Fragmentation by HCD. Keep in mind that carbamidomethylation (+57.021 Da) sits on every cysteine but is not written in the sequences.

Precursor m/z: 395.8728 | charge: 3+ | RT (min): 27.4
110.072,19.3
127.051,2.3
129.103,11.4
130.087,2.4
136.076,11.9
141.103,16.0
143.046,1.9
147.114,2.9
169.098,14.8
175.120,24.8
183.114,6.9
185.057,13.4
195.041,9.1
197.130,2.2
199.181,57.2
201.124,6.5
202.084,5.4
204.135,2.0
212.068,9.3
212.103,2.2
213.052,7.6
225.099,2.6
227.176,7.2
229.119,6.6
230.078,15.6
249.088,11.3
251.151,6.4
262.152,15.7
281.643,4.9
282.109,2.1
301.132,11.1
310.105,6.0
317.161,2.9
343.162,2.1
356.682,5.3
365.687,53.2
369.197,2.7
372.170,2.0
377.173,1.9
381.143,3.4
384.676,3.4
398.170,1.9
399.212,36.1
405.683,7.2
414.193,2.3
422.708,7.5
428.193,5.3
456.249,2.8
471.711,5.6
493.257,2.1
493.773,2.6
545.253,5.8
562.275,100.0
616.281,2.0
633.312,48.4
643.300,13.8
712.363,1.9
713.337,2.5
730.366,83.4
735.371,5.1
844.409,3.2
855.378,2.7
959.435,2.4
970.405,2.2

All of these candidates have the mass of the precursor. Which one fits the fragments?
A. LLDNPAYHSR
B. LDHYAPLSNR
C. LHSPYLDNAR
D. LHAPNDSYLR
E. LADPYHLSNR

A (LLDNPAYHSR).

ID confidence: high
Assignments: 110.072 (imm. H) | 136.076 (imm. Y) | 141.103 (int PA-CO) | 169.098 (int PA) | 175.120 (y1) | 199.181 (a2) | 201.124 (int LD-CO) | 202.084 (int DN-CO) | 212.103 (int NP) | 225.099 (int HS) | 227.176 (b2) | 229.119 (int LD) | 230.078 (int DN) | 262.152 (y2) | 281.643 (y4(2+)) | 301.132 (int YH) | 317.161 (y5(2+)) | 343.162 (int LDN) | 356.682 (y6-H2O(2+)) | 365.687 (y6(2+)) | 372.170 (int AYH) | 398.170 (int DNPA) | 399.212 (y3) | 414.193 (y7-NH3(2+)) | 422.708 (y7(2+)) | 456.249 (b4) | 471.711 (y8-NH3(2+)) | 545.253 (y4-NH3) | 562.275 (y4) | 616.281 (y5-NH3) | 633.312 (y5) | 713.337 (y6-NH3) | 730.366 (y6) | 844.409 (y7) | 959.435 (y8)